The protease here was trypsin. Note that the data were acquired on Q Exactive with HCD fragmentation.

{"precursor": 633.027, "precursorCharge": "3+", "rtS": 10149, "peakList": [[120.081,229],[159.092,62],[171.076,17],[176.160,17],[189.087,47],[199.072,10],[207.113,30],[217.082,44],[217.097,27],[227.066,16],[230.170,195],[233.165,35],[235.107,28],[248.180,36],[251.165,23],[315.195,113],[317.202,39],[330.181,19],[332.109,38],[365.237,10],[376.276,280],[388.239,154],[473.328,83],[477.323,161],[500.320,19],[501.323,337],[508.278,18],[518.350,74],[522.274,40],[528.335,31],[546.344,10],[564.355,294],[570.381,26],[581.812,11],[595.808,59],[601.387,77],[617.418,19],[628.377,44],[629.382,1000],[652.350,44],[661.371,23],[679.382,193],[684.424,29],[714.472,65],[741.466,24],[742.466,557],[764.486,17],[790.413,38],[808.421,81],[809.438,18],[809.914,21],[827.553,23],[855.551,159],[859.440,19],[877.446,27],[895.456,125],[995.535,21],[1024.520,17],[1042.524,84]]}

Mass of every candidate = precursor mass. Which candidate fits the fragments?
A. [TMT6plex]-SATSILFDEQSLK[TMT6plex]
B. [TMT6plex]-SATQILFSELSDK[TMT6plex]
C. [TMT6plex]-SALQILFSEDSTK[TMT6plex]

Option C. Per candidate, the matched b and y ions number 4 for A, 3 for B and 13 for C.

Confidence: 0.99
Marked peaks:
120.081  imm. F
171.076  ST-18 internal
189.087  ST internal
199.072  SE-18 internal
207.113  FS-28 internal
217.082  SE internal
217.097  FS-18 internal
230.170  cleaved tag
235.107  FS internal
317.202  b1
332.109  SED internal
376.276  y1
388.239  b2
473.328  a3
477.323  y2
501.323  b3
546.344  y3-18
564.355  y3
601.387  a4
629.382  b4
661.371  y4-18
679.382  y4
714.472  a5
742.466  b5
790.413  y5-18
808.421  y5
827.553  a6
855.551  b6
877.446  y6-18
895.456  y6
1024.520  y7-18
1042.524  y7